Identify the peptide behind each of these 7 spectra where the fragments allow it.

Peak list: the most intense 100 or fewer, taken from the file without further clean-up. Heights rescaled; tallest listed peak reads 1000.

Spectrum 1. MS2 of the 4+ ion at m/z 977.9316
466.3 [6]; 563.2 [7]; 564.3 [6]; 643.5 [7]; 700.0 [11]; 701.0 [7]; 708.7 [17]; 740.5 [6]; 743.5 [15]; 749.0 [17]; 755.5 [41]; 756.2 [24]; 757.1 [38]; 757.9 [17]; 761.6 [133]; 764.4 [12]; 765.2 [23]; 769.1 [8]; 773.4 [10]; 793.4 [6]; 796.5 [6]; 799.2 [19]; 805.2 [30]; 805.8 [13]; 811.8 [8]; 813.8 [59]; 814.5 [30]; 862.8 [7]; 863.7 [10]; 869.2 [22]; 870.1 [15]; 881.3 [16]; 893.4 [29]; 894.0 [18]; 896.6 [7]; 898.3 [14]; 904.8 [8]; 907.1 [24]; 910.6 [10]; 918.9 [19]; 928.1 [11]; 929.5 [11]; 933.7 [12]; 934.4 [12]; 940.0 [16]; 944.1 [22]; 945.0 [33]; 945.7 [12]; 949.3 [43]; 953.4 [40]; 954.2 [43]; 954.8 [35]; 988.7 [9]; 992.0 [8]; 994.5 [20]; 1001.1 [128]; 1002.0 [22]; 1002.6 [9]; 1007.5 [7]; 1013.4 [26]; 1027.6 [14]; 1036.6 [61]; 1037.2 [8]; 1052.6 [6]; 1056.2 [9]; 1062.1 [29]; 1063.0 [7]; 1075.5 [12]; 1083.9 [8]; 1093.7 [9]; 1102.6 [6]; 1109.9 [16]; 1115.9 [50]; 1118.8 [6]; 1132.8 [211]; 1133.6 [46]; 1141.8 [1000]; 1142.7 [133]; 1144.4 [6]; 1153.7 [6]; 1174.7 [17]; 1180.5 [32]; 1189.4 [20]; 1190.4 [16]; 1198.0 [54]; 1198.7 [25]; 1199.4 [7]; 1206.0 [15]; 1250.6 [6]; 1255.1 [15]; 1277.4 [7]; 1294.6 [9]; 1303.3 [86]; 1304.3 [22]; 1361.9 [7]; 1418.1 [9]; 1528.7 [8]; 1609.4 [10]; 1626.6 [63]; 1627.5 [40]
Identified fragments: y_14^2+ 893.4, y_15^2+ +T 944.1, y_16^2+ +N 1001.1, y_17^2+ +A 1036.6, y_19^2+ +PL 1141.8, y_19^3+ 761.6, y_20^2+ +L 1198.0, y_22^2+ +PL 1303.3, y_22^3+ 869.2, b_11 1189.4, b_15 1626.6, b_18^2+ +PLA 954.8, b_20^2+ +NT 1062.1, y_19-18^2+ or y_19-17^2+ 1132.8, b_11 isotope 1190.4, b_15 isotope 1627.5
Likeliest peptide: SDS(ph)PPPPLGFNNPLLPLANTYDDDDEEEENEQKK at M+1
Reliability: moderate, 75%
Other contenders: S(ph)DSPPPPLGFNNPLLPLANTYDDDDEEEENEQKK at M+1 [very weak, 15%]
The doubt is over which residue is modified.

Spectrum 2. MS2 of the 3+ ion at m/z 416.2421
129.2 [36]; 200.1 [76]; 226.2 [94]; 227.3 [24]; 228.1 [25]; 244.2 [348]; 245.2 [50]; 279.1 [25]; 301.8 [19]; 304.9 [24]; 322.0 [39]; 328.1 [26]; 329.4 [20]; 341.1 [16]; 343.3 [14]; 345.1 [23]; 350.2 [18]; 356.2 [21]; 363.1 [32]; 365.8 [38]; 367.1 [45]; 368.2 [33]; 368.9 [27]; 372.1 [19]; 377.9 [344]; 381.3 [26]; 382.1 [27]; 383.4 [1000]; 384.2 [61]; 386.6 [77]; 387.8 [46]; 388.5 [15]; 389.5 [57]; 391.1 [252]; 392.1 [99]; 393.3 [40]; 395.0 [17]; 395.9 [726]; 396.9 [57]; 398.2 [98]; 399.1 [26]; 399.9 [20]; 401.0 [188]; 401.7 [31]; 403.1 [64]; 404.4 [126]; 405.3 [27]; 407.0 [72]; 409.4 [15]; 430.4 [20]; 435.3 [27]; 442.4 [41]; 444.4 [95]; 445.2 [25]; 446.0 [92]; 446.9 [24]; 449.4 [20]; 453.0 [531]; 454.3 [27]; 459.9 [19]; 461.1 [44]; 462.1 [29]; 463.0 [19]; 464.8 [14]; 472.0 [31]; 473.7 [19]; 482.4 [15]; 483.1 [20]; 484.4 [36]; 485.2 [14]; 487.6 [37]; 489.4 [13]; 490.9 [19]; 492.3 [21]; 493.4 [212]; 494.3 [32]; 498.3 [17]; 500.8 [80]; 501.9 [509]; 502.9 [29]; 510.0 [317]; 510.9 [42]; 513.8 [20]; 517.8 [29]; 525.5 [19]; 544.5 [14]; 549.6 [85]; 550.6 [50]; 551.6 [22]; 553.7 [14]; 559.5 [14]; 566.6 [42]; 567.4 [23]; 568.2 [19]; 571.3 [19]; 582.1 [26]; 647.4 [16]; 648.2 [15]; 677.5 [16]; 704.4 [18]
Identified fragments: y_2 +PK 244.2, y_7^2+ 446.0, y_8^2+ +K 510.0, y_9^3+ +I 377.9, b_2 +NI 228.1, b_3 +K 356.2, b_8^2+ 501.9, y_2-18 226.2, y_8-18^2+ 500.8, b_8-98^2+ 453.0, a_2 200.1, parent-98^3+ 383.4
Likeliest peptide: NIKPILRS(ph)PK at M+1
Reliability: very strong, 98%
Other contenders: none found
PTMs: phosphorylation on S8; Calculated monoisotopic mass: 1244.7006 Da

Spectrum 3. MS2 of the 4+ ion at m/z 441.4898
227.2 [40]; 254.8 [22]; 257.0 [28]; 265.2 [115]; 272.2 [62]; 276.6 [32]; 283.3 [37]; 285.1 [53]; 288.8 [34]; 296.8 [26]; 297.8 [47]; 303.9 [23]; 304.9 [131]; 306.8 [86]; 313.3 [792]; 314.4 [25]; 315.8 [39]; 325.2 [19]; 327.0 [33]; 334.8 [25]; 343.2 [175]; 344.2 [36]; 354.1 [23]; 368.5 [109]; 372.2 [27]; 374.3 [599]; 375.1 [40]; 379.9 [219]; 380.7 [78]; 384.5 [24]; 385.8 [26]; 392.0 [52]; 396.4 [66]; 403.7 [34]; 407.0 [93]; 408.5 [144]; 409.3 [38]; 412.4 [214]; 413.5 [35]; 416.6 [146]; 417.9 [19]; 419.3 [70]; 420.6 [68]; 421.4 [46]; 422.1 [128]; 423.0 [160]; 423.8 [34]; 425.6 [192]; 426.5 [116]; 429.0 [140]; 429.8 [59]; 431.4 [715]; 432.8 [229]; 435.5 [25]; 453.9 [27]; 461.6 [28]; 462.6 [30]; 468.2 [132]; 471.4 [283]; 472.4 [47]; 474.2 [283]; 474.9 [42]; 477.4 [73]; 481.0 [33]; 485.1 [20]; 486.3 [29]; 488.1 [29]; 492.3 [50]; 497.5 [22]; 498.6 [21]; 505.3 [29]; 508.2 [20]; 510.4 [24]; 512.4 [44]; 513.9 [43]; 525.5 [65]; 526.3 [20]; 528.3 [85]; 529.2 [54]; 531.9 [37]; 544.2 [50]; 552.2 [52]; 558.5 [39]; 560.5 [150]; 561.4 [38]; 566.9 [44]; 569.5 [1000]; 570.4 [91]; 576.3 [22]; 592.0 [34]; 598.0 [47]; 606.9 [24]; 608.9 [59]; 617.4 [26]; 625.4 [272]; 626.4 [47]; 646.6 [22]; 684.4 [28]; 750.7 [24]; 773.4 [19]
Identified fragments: y_2 +PR 272.2, y_3 +A 343.2, y_4 +Q 471.4, y_5 +G 528.3, y_6 +P 625.4, y_6^2+ 313.3, b_10^2+ 569.5, b_12^3+ +PG 431.4, b_13^3+ +Q 474.2, b_10-18^2+ 560.5, b_11^3+ or y_12^3+ 412.4, y_4 isotope 472.4, y_6 isotope 626.4
Likeliest peptide: RKEDTPKPGQPGQAPR at M+1
Reliability: strong, 90%
Other contenders: none found
PTMs: none; Calculated monoisotopic mass: 1760.9282 Da

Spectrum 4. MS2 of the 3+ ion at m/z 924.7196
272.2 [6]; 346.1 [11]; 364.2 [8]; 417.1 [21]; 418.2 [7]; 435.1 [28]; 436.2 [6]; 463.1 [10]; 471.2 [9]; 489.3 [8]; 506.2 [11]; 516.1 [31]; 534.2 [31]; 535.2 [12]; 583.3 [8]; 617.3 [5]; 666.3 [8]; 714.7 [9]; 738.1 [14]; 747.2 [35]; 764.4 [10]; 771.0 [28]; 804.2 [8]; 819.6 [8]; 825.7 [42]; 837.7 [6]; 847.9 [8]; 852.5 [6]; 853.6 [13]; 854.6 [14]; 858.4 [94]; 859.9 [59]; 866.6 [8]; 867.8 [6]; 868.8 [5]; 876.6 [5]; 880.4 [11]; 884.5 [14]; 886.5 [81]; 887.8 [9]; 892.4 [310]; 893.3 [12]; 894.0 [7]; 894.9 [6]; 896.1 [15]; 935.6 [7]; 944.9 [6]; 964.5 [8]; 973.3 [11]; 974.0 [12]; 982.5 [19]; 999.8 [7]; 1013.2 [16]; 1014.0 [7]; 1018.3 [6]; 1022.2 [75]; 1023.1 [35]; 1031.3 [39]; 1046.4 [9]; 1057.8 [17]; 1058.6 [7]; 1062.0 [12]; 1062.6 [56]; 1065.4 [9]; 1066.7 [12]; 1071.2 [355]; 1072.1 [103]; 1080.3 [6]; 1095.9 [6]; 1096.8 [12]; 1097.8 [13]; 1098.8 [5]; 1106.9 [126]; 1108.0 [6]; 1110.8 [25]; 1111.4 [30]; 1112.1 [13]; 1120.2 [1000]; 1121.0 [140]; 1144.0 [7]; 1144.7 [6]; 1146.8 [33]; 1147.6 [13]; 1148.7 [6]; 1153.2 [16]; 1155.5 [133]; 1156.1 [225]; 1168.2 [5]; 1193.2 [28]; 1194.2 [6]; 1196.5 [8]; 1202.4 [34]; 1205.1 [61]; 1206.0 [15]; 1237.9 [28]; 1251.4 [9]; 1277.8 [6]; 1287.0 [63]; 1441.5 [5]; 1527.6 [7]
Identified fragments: y_19^2+ 1120.2, y_19^3+ 747.2, y_20^2+ +A 1155.5, y_21^2+ +V 1205.1, y_22^3+ +Y 858.4, b_5 534.2, b_18^2+ 1031.3, y_18-18^2+ 1062.6, y_20-98^2+ 1106.9, y_22-98^2+ 1237.9, y_22-98^3+ 825.7, b_22-98^2+ 1202.4, y_18^2+ or y_19-98^2+ 1071.2, parent-98^3+ 892.4, b_5 isotope 535.2
Likeliest peptide: VTYVAPPRPPS(ph)PVHEGS(ph)EEGSS(ph)PR
Reliability: weak, 40%
Other contenders: VTYVAPPRPPS(ph)PVHEGSEEGS(ph)S(ph)PR [very weak, 35%]; VTYVAPPRPPS(ph)PVHEGS(ph)EEGS(ph)SPR [very weak, 10%]
The doubt is over which residue is modified.

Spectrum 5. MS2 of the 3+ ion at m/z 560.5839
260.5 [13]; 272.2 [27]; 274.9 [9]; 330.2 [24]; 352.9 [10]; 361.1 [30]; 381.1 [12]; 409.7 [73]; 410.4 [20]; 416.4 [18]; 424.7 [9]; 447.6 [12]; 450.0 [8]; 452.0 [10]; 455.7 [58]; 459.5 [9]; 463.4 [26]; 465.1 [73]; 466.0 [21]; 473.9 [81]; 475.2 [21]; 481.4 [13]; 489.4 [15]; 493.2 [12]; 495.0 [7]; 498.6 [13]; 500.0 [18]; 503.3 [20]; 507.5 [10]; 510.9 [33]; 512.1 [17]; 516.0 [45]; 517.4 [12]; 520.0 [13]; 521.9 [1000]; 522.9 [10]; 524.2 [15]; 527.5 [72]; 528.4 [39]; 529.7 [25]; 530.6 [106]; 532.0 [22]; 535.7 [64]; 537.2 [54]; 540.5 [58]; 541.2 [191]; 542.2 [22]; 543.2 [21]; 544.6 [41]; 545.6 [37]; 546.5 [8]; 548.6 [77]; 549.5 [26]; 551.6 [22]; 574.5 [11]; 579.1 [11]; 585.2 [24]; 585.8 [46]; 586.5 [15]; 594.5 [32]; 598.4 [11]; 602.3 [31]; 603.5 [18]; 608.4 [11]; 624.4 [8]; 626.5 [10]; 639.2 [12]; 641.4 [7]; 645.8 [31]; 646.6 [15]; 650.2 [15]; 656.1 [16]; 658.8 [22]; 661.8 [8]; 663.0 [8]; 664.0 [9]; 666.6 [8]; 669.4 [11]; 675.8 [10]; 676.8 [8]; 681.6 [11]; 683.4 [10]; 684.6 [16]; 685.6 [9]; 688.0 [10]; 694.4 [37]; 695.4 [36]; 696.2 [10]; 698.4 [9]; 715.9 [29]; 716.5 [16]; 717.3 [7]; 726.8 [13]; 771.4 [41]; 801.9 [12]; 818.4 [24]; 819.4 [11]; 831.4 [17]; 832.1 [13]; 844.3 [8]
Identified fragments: y_2 +PR 272.2, y_4 +QH 537.2, y_7 +GGS(ph) 818.4, y_7^2+ 409.7, y_8^2+ +Q 473.9, y_9^2+ +I 530.6, y_11^2+ +EQ 658.8, y_12^2+ +A 694.4, b_5-18 602.3, y_7 isotope 819.4
Likeliest peptide: QYAEQIQGGS(ph)QHPR at M+1
Reliability: very strong, 99%
Other contenders: none found
PTMs: phosphorylation on S10; Calculated monoisotopic mass: 1677.7260 Da

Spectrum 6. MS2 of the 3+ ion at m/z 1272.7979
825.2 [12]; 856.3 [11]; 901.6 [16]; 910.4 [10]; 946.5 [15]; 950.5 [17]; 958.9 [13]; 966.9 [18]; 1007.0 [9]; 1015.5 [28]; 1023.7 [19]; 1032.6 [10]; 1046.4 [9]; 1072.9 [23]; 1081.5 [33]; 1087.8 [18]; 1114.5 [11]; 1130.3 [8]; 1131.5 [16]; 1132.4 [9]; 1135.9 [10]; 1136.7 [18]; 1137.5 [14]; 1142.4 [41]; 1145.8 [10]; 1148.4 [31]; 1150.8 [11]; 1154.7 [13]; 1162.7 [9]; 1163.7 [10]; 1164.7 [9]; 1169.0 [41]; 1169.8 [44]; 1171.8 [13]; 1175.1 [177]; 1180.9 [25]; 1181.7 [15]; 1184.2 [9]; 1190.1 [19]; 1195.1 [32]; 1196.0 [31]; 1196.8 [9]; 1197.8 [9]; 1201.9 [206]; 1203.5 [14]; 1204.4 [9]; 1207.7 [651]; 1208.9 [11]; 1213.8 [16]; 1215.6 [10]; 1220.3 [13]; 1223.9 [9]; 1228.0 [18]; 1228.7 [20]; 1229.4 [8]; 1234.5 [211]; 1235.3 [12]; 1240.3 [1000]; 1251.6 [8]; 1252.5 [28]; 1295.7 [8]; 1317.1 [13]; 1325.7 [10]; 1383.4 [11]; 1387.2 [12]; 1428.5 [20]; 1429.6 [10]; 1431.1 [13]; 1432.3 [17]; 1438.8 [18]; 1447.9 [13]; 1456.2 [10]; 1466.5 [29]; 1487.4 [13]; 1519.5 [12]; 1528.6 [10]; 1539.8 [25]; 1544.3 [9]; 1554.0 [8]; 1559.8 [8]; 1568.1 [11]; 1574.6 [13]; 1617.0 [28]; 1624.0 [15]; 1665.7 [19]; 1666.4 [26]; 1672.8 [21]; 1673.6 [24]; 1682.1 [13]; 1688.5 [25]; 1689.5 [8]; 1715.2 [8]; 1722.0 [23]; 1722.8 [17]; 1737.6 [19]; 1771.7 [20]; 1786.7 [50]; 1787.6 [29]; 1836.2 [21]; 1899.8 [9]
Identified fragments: y_12 1428.5, y_14 +DE 1672.8, y_27^2+ 1666.4, b_17^2+ 1072.9, b_19^2+ +DE 1195.1, b_20^2+ +D 1252.5, y_9-98 1015.5, y_27-98^2+ 1617.0, b_18-98^2+ 1081.5, b_29-18^3+ 1175.1, parent-98^3+ 1240.3, y_12 isotope 1429.6
Likeliest peptide: NLEEGS(ph)DES(ph)EKS(ph)RSEINDEDEAS(ph)GEEELLEK
Reliability: weak, 40%
Other contenders: NLEEGS(ph)DES(ph)EKSRS(ph)EINDEDEAS(ph)GEEELLEK [very weak, 35%]; NLEEGS(ph)DESEKS(ph)RS(ph)EINDEDEAS(ph)GEEELLEK [very weak, 15%]; NLEEGSDES(ph)EKS(ph)RS(ph)EINDEDEAS(ph)GEEELLEK [very weak, 5%]
The doubt is over which residue is modified.

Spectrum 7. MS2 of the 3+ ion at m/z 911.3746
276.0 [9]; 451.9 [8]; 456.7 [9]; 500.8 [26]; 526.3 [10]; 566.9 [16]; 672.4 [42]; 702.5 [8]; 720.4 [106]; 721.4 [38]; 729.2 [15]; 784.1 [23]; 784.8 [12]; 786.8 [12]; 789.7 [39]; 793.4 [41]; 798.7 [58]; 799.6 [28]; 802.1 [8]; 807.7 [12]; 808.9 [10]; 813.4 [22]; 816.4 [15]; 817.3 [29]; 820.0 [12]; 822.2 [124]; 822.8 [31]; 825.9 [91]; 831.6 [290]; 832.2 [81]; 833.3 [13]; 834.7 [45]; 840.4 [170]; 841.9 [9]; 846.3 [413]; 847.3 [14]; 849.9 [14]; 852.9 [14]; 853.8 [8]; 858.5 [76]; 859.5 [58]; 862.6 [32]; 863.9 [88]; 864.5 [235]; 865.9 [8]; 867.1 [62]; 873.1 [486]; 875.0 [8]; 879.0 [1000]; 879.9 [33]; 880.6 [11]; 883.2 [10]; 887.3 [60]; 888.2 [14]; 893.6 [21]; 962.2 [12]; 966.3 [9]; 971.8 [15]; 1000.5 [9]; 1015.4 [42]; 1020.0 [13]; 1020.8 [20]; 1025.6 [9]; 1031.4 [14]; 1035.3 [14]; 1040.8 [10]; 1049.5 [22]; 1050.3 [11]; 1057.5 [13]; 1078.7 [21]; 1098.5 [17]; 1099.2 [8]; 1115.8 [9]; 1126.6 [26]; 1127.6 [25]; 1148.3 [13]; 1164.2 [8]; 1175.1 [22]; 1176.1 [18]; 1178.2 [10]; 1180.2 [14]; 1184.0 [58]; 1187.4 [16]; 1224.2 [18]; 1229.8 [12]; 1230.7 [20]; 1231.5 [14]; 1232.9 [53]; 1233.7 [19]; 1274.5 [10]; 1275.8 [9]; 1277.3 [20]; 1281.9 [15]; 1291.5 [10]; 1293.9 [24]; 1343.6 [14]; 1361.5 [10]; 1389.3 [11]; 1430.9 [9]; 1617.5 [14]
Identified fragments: y_6 720.4, y_7 +S(ph) 887.3, y_8^2+ +L 500.8, y_10 +DD 1230.7, y_11^2+ +L 672.4, y_13^2+ +EI 793.4, y_17^2+ 1015.4, y_21^2+ 1232.9, b_15^2+ 867.1, y_20-18^2+ 1175.1, b_8-98 or y_21^3+ 822.2, parent-98^3+ 879.0, y_6 isotope 721.4, y_7 isotope 888.2, y_10 isotope 1231.5
Likeliest peptide: TS(ph)PNGS(ph)SENIEILDDLS(ph)PPHLEK
Reliability: weak, 50%
Other contenders: TS(ph)PNGSS(ph)ENIEILDDLS(ph)PPHLEK [very weak, 30%]; T(ph)SPNGS(ph)SENIEILDDLS(ph)PPHLEK [very weak, 5%]
The doubt is over which residue is modified.

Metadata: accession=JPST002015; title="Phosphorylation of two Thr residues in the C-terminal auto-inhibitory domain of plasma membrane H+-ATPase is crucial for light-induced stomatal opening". The specimen is from Arabidopsis thaliana. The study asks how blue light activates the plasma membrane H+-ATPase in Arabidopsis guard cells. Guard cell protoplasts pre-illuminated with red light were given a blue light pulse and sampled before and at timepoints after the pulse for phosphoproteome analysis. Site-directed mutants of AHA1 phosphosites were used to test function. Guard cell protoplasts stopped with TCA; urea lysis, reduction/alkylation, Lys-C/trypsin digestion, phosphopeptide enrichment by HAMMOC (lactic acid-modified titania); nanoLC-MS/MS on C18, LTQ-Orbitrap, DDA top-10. Proteolysis was carried out with trypsin. The data come from LTQ Orbitrap. Low-resolution MS/MS; allow 0.5 m/z on fragment masses.